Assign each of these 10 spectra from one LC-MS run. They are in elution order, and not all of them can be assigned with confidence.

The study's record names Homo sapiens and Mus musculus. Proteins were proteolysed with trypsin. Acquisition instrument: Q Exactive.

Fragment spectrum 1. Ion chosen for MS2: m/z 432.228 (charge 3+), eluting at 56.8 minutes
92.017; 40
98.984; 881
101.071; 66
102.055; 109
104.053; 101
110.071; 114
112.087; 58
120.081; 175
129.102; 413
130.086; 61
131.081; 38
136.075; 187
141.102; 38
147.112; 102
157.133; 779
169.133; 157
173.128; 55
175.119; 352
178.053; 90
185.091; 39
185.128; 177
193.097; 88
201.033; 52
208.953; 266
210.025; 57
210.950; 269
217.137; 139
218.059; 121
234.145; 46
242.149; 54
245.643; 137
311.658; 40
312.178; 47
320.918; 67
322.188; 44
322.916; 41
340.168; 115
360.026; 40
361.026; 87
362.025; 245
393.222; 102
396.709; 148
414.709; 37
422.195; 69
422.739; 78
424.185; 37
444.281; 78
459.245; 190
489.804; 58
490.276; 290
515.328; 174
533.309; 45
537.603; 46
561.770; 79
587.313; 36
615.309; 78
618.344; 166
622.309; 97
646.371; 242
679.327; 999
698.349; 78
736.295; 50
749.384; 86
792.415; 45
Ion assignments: y1 +R 175.119 | y2 +F 322.188 | y3 +A 393.222 | y4 +P 490.276 | y4^2 245.643 | b5 615.309 | b6-H2O 698.349 | a1 102.055 | a5 587.313 | immonium R-NH3 112.087 | immonium F 120.081
Proposed sequence: ERLSETSPAFR via the M+2 peak (more likely than not)

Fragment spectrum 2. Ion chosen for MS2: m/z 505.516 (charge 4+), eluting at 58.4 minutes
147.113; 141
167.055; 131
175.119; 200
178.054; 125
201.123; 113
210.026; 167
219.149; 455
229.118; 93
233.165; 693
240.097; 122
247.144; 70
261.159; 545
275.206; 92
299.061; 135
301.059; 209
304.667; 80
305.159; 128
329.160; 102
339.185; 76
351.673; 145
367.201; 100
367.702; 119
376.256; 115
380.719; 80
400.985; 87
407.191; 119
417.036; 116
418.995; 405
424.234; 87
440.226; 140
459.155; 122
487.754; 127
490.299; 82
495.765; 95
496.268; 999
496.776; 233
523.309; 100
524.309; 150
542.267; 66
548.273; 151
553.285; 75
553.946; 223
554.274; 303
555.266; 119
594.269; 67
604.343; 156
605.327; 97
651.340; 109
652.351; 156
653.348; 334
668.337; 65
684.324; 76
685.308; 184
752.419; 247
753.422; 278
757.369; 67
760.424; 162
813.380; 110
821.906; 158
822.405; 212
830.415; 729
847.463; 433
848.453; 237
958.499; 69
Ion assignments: y1 +K 147.113 | y2 +K 275.206 | y3 +T 376.256 | y4 +N 490.299 | y5 +N 604.343 | y7 +GV 760.424 | y7^2 380.719 | y8 +S 847.463 | y8^2 424.234 | y10^2 +MQ[Deamidated] 554.274 | y15^2 830.415 | y15^3 553.946 | b2 +IF 261.159 | b15^2 822.405 | y9-H2O 958.499 | y15-NH3^2 821.906 | a2 233.165 | PARNN internal 553.285 | PARNNM internal 684.324
Proposed sequence: IFVPARNNMQ[Deamidated]SGVNNTKK (about even) / IFVPARN[Deamidated]NMQSGVNNTKK (less likely) / IFVPARNN[Deamidated]MQSGVNNTKK (less likely)

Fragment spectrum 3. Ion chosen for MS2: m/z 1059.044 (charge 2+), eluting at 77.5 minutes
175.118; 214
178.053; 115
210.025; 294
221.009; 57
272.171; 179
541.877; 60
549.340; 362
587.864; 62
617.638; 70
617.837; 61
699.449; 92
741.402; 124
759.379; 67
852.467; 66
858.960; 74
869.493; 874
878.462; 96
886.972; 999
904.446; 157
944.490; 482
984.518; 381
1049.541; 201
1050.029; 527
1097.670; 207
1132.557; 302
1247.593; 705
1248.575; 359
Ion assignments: y1 +R 175.118 | y6 741.402 | y7 +K 869.493 | y8 +D 984.518 | y14^2 886.972 | y15^2 +D 944.490 | b7 904.446 | b9 +ID 1132.557 | b10 +D 1247.593 | y7-NH3 852.467 | y14-NH3^2 878.462 | b6-NH3 759.379 | p-H2O^2 1049.541 | p-NH3^2 1050.029
Proposed sequence: IDDLRYQIDDKPNNQIR via the M+1 peak (highly likely)

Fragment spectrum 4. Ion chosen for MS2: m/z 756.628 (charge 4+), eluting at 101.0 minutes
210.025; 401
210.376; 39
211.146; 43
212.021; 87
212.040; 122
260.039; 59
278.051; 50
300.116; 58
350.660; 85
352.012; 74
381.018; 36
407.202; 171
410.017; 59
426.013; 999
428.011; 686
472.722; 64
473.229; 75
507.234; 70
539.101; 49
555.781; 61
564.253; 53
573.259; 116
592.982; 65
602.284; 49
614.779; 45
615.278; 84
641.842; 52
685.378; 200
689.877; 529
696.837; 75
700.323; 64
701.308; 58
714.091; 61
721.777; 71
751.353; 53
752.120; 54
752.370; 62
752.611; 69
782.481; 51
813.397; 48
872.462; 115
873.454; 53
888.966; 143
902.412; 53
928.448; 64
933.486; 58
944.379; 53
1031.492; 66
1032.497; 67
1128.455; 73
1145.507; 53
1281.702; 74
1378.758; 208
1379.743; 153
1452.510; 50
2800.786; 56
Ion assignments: y5 685.378 | y10 1281.702 | y11 +P 1378.758 | y11^2 689.877 | y15^2 888.966 | y15^3 592.982 | b6 700.323 | b6^2 350.660 | b7 +L 813.397 | b7^2 407.202 | b8^2 +M 472.722 | b9 +S 1031.492 | b10 +N 1145.507 | b10^2 573.259 | b9-H2O^2 507.234 | b10-H2O^2 564.253 | b11-H2O^2 614.779 | b11-NH3^2 615.278 | p-NH3^4 752.120 | PDS internal 300.116 | p-NH3^4 iso1 752.370 | b9 iso1 1032.497
Proposed sequence: SFRGHDLMSNTPDSVPPEELKPYHIR via the M+1 peak (highly likely)

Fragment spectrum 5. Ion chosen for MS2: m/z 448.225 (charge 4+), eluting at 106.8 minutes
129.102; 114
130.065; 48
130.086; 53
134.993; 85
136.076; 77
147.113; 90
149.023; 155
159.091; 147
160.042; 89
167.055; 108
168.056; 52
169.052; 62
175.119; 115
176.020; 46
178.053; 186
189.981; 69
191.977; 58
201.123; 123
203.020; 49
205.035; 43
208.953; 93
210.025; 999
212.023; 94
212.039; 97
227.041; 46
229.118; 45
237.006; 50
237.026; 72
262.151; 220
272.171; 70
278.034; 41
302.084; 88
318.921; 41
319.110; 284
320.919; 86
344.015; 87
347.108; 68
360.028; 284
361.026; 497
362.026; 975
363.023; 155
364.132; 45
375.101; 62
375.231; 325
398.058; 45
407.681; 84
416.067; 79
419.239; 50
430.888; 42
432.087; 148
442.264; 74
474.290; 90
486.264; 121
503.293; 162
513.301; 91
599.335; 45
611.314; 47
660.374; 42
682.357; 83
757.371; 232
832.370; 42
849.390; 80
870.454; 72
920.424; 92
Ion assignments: y1 +R 175.119 | y3 +SI 375.231 | y6 +NMH 757.371 | y7 +Y 920.424 | b4 442.264 | immonium Y 136.076
Proposed sequence: ALEKQNNAYNMHSIR via the M+1 peak (about even) / EDGLKYYRMMQTVR (less likely)

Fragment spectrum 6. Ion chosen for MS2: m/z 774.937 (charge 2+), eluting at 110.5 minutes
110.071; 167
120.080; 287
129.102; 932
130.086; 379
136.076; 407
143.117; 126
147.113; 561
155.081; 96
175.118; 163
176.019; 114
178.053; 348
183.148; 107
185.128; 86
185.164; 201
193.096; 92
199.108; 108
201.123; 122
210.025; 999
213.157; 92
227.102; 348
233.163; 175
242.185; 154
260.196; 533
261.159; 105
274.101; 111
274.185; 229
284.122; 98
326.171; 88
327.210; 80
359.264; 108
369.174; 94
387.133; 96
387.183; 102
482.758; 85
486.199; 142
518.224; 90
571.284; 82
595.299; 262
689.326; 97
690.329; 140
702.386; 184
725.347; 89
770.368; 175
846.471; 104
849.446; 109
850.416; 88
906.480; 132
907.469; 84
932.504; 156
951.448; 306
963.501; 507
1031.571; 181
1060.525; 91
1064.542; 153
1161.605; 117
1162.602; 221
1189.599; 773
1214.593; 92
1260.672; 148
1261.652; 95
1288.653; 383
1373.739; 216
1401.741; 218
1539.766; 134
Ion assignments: y1 +K 147.113 | y2 +L 260.196 | y3 +V 359.264 | y8 846.471 | b3 +AVR 327.210 | b6 +VFE 702.386 | b7 +F 849.446 | b8 +G 906.480 | b9 +G 963.501 | b11 +PE 1189.599 | b11^2 595.299 | b12 +V 1288.653 | b13 +L 1401.741 | y1-H2O 129.102 | y1-NH3 130.086 | y2-H2O 242.185 | a2 143.117 | a11 1161.605 | a12 1260.672 | GPE internal 284.122 | PEV internal 326.171 | immonium F 120.080 | a11 iso1 1162.602
Proposed sequence: AVRVFEFGGPEVLK via the M+1 peak (almost certain)

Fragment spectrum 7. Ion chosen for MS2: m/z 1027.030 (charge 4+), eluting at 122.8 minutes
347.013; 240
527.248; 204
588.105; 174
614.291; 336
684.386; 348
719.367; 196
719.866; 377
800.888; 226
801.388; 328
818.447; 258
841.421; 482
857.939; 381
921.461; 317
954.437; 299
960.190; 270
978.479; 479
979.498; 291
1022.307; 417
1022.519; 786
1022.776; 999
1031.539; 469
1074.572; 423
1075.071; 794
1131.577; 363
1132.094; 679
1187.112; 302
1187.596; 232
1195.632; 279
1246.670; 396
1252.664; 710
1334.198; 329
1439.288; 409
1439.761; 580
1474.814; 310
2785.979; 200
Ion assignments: y7 818.447 | y9 +NV 1031.539 | y11 +SK 1246.670 | y19^2 1074.572 | y20^2 +N 1131.577 | y21^2 +Q 1195.632 | b7 841.421 | b9^2 +PD 527.248 | b11^2 +SS 614.291 | b13^2 +PL 719.367 | b14^2 +Y 800.888 | b16^2 +IQ 921.461 | b17^2 +N 978.479 | y21-NH3^2 1187.112 | b13^2 iso1 719.866 | b14^2 iso1 801.388 | y19^2 iso1 1075.071
Proposed sequence: QGREQNKPDSSPLYIQNPFETSLNISKNVSQSQLQK via the M+2 peak (highly likely)

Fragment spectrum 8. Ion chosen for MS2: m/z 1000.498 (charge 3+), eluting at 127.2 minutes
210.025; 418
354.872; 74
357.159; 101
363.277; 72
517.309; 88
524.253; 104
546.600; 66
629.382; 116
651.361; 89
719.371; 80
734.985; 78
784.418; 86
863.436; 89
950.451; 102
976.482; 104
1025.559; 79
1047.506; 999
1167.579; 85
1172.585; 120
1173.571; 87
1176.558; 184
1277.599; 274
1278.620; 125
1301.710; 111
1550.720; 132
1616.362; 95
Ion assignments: y5 517.309 | y7 +SD 719.371 | y9 +SG 863.436 | y10 +S 950.451 | y11 +P 1047.506 | y11^2 524.253 | y12 +E 1176.558 | y13 +T 1277.599 | y15 +C[Carbamidomethyl]L 1550.720 | b13 1301.710 | b13^2 651.361 | b18^2 976.482
Proposed sequence: YLPKLASGETVAAFC[Carbamidomethyl]LTEPSSGSDAASIR via the M+1 peak (highly likely)

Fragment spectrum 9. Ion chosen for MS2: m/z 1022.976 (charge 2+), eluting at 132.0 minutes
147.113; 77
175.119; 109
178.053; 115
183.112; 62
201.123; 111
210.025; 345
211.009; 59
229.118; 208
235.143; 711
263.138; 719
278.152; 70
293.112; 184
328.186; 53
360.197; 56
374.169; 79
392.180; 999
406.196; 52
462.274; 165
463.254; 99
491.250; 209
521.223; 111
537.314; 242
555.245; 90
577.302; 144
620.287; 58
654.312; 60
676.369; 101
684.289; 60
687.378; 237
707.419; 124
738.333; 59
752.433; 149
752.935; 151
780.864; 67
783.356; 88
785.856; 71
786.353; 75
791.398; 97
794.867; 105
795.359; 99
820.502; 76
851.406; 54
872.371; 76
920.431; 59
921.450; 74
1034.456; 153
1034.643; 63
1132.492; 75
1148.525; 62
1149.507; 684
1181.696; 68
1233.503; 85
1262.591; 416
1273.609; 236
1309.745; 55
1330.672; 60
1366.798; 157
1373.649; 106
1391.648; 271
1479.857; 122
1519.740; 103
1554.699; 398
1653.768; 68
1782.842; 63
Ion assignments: y1 +K 147.113 | y2 +M 278.152 | y4 +AL 462.274 | y5 +D 577.302 | y6 +V 676.369 | y7 +D 791.398 | y8 +E 920.431 | y10 +NN[Deamidated] 1149.507 | y11 +I 1262.591 | y13 +YE 1554.699 | y14 +V 1653.768 | b2 +YV 263.138 | b3 +E 392.180 | b4 +V 491.250 | b5 +Y 654.312 | b6 +E 783.356 | b3-H2O 374.169 | a2 235.143 | a4 463.254 | VE-CO internal 201.123 | VE internal 229.118 | YE internal 293.112 | VEV internal 328.186 | YEI internal 406.196 | EVYE internal 521.223
Proposed sequence: YVEVYEINN[Deamidated]EDVDALMK (more likely than not) / YVEVYEIN[Deamidated]NEDVDALMK (less likely)

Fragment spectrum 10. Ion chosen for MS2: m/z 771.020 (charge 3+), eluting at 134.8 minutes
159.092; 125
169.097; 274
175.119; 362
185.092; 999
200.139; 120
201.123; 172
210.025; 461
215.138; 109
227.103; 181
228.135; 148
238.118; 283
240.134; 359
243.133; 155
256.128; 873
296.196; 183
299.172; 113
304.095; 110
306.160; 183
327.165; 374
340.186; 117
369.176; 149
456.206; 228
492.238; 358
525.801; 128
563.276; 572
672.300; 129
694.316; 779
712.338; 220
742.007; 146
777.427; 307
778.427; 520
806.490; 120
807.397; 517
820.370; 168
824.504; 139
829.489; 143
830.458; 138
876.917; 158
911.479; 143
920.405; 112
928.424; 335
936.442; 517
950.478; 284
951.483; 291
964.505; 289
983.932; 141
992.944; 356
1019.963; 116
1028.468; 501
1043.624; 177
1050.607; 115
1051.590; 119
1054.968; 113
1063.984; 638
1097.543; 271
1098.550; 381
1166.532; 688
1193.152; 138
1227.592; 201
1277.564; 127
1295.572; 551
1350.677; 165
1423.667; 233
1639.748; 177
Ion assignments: y1 +R 175.119 | y2 +M 306.160 | y3 +W 492.238 | y4 +A 563.276 | y5 +M 694.316 | y6 +L 807.397 | y7 +E 936.442 | y9 +TE 1166.532 | y10 +E 1295.572 | y11 +K 1423.667 | y11^2 712.338 | y13 +SE 1639.748 | y13^2 820.370 | y14^2 +L 876.917 | y15^2 +C 928.424 | y16^2 +E 992.944 | y17^2 +A 1028.468 | y18^2 +A 1063.984 | y19^3 +P 742.007 | b2 +SP 185.092 | b3 +A 256.128 | b4 +A 327.165 | b5 +E 456.206 | b7 +CL 672.300 | y10-H2O 1277.564 | y16-H2O^2 983.932 | y18-H2O^2 1054.968 | b3-H2O 238.118 | a3 228.135 | a4 299.172 | PA internal 169.097 | LS internal 201.123 | EL-CO internal 215.138 | PAA internal 240.134 | EL internal 243.133 | AEC internal 304.095 | PAAE internal 369.176 | immonium W 159.092
Proposed sequence: SPAAECLSEKETEELMAWMR (almost certain)